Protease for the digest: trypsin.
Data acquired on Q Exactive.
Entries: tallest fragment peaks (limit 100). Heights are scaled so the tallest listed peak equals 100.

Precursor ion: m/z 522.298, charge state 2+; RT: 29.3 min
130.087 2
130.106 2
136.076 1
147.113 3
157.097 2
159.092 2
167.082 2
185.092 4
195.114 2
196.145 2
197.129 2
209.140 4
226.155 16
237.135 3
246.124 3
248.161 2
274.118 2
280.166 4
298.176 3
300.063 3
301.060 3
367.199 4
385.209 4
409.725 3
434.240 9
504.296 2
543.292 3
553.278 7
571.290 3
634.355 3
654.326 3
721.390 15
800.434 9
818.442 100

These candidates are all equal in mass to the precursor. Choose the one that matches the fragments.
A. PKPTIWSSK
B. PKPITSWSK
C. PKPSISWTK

The answer is C, PKPSISWTK. Matched b and y fragment ions: 5 for A, 5 for B and 8 for C.

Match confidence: 0.99
Identified fragments:
147.11 → y1
248.16 → y2
434.24 → y3
634.36 → y5
721.39 → y6
818.44 → y7
409.73 → y7++
226.16 → b2
130.09 → y1-NH3
800.43 → y7-H2O
157.10 → internal PS-CO
167.08 → internal PS-H2O
185.09 → internal PS
246.12 → internal SW-CO
274.12 → internal SW
280.17 → internal PSI-H2O
298.18 → internal PSI
385.21 → internal PSIS
571.29 → internal PSISW
159.09 → imm(W)